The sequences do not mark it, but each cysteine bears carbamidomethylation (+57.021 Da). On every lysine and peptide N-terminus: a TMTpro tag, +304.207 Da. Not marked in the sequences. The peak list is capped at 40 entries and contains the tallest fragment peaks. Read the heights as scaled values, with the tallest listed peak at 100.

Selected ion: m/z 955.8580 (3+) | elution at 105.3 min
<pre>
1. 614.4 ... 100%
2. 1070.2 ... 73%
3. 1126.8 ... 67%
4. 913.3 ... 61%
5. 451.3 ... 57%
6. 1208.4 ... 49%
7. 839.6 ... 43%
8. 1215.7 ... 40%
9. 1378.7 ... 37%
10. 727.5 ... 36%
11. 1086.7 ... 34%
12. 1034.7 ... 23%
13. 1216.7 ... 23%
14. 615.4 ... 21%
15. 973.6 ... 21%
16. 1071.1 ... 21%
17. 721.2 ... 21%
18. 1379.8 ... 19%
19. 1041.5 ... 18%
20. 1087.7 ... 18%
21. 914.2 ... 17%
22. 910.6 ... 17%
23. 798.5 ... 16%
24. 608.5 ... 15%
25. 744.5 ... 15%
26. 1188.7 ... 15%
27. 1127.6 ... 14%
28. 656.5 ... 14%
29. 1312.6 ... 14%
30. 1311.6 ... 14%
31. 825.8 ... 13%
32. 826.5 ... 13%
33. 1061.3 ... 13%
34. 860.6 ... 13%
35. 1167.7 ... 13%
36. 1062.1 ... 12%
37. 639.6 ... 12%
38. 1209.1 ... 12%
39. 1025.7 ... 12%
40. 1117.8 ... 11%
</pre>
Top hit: VVELDLLEYGNQFQDALYK, probability 99%
PTMs: only the fixed ones | Molecular formula: C120[13C]14H207N25[15N]4O39 | Calculated mass: 2864.5457 Da | Precursor mass error: +2.3 ppm | Intensity explained: 82% | Order taken from the database: V1-D5, G10-Q12, Q14-D15
Interpreted peaks:
<pre>
1. 614.4 ... 100% y2+
2. 1070.2 ... 73% b16++
3. 1126.8 ... 67% b17++
4. 913.3 ... 61% b13++
5. 451.3 ... 57% y1+
6. 1208.4 ... 49% b18++
7. 839.6 ... 43% b12++
8. 1215.7 ... 40% b8+
9. 1378.7 ... 37% b9+
10. 727.5 ... 36% y3+
11. 1086.7 ... 34% b7+
12. 1034.7 ... 23% b15++
13. 1216.7 ... 23% b8+ isotope
14. 615.4 ... 21% y2+ isotope
15. 973.6 ... 21% b6+
16. 1071.1 ... 21% ?
17. 721.2 ... 21% ?
18. 1379.8 ... 19% b9+ isotope
19. 1041.5 ... 18% y6+
20. 1087.7 ... 18% b7+ isotope
21. 914.2 ... 17% ?
22. 910.6 ... 17% ?
23. 798.5 ... 16% y4+
24. 608.5 ... 15% b8++
25. 744.5 ... 15% y10++
26. 1188.7 ... 15% y7+
27. 1127.6 ... 14% ?
28. 656.5 ... 14% ?
29. 1312.6 ... 14% ?
30. 1311.6 ... 14% ?
31. 825.8 ... 13% y11++
32. 826.5 ... 13% ?
33. 1061.3 ... 13% y15++ or b16-H2O++
34. 860.6 ... 13% b5+
35. 1167.7 ... 13% ?
36. 1062.1 ... 12% ?
37. 639.6 ... 12% ?
38. 1209.1 ... 12% ?
39. 1025.7 ... 12% b15-H2O++
40. 1117.8 ... 11% y16++ or b17-H2O++
</pre>

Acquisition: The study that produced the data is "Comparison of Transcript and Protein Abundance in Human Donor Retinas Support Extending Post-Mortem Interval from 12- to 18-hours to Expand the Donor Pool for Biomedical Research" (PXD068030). Sample source (organism): Homo sapiens. Recorded for this sample: material: retina (macular punch inferior to fovea); mixed in multiplex: post-mortem interval 12 h and 18 h, 7 donors; fraction: high pH fraction 30% acetonitrile. Cleaved with trypsin. Data were collected with CID fragmentation on Orbitrap Eclipse. Fragment tolerance: 0.5 m/z.